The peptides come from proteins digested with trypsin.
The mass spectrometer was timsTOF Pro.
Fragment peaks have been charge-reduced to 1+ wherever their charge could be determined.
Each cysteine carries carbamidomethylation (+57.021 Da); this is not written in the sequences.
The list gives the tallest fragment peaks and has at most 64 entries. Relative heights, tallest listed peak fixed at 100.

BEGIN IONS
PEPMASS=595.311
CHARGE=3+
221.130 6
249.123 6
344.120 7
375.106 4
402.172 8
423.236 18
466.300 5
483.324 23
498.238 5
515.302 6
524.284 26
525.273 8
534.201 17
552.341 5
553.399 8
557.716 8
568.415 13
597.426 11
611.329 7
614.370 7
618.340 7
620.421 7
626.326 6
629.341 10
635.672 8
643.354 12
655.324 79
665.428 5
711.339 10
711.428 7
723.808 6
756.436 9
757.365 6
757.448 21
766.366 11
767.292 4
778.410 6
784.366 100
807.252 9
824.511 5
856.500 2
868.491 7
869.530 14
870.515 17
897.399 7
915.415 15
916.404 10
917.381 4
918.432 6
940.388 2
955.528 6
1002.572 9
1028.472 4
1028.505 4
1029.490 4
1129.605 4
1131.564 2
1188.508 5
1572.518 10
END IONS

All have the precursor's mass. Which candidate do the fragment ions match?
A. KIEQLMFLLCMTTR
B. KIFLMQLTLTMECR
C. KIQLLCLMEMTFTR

(C)
Tally of matched b and y ions: 0 for A, 0 for B and 11 for C.

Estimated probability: 99%
Explained peaks: y6 = 784.37; y5 = 655.32; y4 = 524.28; b4 = 483.32; y3 = 423.24; y7 = 915.42; b7 = 869.53; y6-H2O = 766.37; b6 = 756.44; y7-H2O = 897.40; int. TF-CO = 221.13; int. TF = 249.12; y9 = 1188.51; b4-NH3 = 466.30; b9 = 1129.61; y8 = 1028.51